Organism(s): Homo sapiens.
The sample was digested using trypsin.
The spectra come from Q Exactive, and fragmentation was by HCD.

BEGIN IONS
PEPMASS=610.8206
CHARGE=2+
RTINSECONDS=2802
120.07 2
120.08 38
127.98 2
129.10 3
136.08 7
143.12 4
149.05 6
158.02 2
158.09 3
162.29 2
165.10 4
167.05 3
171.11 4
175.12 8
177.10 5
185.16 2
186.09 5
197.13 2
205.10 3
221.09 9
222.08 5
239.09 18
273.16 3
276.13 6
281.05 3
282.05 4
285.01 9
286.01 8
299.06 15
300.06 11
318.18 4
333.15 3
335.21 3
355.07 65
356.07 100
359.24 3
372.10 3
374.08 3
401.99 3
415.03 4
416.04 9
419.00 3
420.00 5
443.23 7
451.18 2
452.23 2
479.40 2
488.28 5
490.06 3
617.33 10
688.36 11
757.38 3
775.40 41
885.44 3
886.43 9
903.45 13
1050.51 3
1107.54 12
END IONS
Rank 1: LGFQSAEEALR
Reliability: 99%
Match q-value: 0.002 | Species: Homo sapiens
Assignments: 120.08 (F immonium), 143.12 (a2), 158.09 (y1-NH3), 171.11 (b2), 175.12 (y1), 318.18 (b3), 333.15 (internal-GFQ), 359.24 (y3), 443.23 (y8-H2O++), 452.23 (y8++), 488.28 (y4), 617.33 (y5), 688.36 (y6), 757.38 (y7-H2O), 775.40 (y7), 885.44 (y8-H2O), 886.43 (y8-NH3), 903.45 (y8), 1050.51 (y9), 1107.54 (y10)